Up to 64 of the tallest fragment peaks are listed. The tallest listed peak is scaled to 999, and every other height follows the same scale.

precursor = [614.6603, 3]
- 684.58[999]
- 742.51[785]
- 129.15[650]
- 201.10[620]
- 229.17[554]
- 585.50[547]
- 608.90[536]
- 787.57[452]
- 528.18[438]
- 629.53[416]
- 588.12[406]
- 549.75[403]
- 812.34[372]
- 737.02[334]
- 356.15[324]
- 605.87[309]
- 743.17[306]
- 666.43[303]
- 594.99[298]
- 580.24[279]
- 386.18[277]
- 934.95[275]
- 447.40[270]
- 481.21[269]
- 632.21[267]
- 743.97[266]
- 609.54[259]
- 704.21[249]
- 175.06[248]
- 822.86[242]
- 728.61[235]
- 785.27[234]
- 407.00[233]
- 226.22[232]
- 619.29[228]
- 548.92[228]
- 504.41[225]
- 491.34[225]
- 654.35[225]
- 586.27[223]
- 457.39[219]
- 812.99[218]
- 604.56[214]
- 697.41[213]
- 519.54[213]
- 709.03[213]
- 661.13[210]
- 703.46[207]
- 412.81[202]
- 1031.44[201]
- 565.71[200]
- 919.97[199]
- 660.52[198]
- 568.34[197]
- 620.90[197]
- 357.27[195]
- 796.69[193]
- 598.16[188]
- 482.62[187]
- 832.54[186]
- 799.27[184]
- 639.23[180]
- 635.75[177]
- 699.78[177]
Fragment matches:
- 175.06: y1 +R
- 386.18: y4 +GGP
- 457.39: y5 +A
- 585.50: y6 +Q
- 684.58: y7 +V
- 407.00: y8²⁺ +K
- 528.18: y10²⁺ +NE
- 787.57: b7
- 580.24: b10²⁺ +NEK
- 629.53: b11²⁺ +V
- 568.34: y6-NH3
- 666.43: y7-H2O
- 129.15: a1
- 608.90: precursor-H2O³⁺
Candidate sequences:
* RLGIMSENEKVQAGGPR: 0.90
Modifications: none
Theoretical neutral mass: 1840.9578 Da
Mass error: +0.7 ppm
Explained intensity: 30%
Bond coverage: 7 of 16
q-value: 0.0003
Precursor neutral mass: 1840.959 Da
Order not fixed by the main ion series: R1-E7, N8-E9, G14-P16

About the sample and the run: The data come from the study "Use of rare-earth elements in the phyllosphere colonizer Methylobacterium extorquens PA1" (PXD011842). The biological source of the sample is Methylorubrum extorquens PA1. Sample conditions: strain: PA1; material: bacterial cells. Protease: trypsin. Acquisition: HCD on Orbitrap Fusion. Fragment tolerance: 0.5 m/z.